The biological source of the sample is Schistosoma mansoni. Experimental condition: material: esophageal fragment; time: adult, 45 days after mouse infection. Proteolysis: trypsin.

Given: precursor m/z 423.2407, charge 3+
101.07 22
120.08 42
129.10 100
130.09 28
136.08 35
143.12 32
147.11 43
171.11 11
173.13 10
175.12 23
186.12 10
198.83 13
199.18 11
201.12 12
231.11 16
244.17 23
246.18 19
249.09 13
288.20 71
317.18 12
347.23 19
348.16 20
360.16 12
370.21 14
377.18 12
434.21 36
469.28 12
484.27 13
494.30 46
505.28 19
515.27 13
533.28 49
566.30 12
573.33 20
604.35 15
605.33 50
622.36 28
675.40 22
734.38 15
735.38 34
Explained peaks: 147.11 y1, 246.18 y2, 347.23 y3, 494.30 y4, 622.36 y5, 186.12 b2, 434.21 b4, 533.28 b5, 129.10 y1-H2O, 130.09 y1-NH3, 605.33 y5-NH3, 370.21 b4-CH4SO, 469.28 b5-CH4SO, 515.27 b5-H2O, 505.28 a5, 348.16 TM(ox)V internal, 377.18 KTM(ox) internal, 101.07 Q immonium, 120.08 F immonium
Suggested sequence: GKTM(ox)VLQFTVK (99%)
Elemental formula: C57H98N14O16S
Error: -0.3 ppm
Backbone bonds with an ion: 8 of 10
Measured neutral mass: 1266.700 Da
Order not fixed by the main ion series: G1-K2, T3-M4